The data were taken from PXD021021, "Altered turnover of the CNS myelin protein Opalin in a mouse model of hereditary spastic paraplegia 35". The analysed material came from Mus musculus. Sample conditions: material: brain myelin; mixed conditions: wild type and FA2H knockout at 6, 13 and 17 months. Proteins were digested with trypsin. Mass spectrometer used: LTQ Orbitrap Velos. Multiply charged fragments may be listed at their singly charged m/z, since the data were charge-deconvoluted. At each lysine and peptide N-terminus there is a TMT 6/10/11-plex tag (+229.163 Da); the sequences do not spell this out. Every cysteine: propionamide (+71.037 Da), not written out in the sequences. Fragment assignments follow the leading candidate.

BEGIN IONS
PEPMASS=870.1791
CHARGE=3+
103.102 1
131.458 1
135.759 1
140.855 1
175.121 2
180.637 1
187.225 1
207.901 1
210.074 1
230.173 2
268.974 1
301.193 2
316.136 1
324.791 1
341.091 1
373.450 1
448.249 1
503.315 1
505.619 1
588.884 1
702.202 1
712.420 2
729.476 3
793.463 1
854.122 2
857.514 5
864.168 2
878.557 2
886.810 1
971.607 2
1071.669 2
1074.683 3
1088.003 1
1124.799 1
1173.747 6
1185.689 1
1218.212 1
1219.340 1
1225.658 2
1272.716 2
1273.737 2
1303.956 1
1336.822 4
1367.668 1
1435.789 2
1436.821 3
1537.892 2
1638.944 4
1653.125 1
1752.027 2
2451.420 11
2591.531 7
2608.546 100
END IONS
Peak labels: 175.121 = y1 | 230.173 = intact tag | 712.420 = b8^2+ | 729.476 = y7 | 857.514 = y8 | 864.168 = p-18^3+ | 878.557 = b3 | 1071.669 = y10 | 1074.683 = b5 | 1173.747 = b6 | 1185.689 = y11 | 1272.716 = y12 | 1336.822 = b7 | 1435.789 = y13 | 1537.892 = b9 | 1638.944 = b10 | 1752.027 = b11 | 2608.546 = p
Proposed peptide: QYKPVVYSNTIQSLAAIVR [0.99]
PTMs: only the fixed ones
Formula: C114[13C]8H200N28[15N]2O32
Theoretical neutral mass: 2607.5154 Da
Error: +0.0 ppm
Explained intensity: 70%
Cleavages seen: 10 of 18
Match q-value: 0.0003
Source protein: Guanine nucleotide-binding protein G(o) subunit alpha (Gnao1, P18872)
Stretches of unproven order: Q1-K3, P4-V5, S13-V18